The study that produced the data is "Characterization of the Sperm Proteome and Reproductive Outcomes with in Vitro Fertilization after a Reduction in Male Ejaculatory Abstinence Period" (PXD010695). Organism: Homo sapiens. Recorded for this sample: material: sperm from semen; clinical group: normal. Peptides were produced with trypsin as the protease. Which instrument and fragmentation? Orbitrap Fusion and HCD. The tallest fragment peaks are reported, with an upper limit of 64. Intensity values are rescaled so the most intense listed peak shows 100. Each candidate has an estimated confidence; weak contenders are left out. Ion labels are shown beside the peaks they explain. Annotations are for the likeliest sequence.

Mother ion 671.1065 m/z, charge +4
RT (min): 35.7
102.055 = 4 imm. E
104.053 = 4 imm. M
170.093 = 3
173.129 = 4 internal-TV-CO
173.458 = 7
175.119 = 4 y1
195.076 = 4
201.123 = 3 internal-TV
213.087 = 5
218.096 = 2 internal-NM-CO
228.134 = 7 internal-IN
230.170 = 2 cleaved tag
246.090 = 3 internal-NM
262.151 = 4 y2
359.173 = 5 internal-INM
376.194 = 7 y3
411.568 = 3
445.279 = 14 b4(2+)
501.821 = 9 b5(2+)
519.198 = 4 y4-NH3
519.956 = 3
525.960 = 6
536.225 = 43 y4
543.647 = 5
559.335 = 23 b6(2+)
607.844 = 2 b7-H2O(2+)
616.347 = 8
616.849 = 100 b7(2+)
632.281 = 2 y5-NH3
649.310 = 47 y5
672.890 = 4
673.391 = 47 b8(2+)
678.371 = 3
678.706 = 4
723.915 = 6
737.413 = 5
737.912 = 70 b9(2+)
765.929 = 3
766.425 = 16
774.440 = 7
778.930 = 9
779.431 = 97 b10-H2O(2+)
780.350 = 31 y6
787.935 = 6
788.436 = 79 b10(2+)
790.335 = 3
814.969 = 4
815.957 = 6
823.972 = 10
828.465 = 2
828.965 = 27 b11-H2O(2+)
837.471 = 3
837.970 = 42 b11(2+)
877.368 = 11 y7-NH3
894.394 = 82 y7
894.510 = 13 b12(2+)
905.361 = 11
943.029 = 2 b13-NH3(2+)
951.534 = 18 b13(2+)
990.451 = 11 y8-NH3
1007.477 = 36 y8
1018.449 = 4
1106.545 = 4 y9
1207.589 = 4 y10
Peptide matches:
#1 (+229.16)-TSNK(+229.16)IDDIETVINMLC(+57.02)NSR (0.99)
Mods: a TMT 6/10/11-plex tag on the N-terminus, a TMT 6/10/11-plex tag on K4 and carbamidomethylation on C16
Monoisotopic mass: 2680.3930 Da
Error: +1.5 ppm
Matched intensity: 85%
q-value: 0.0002
From protein: Sperm equatorial segment protein 1 (SPESP1, Q6UW49)
Position in protein: 289-307
Measured neutral mass: 2680.397 Da
Stretches of unproven order: T1-K4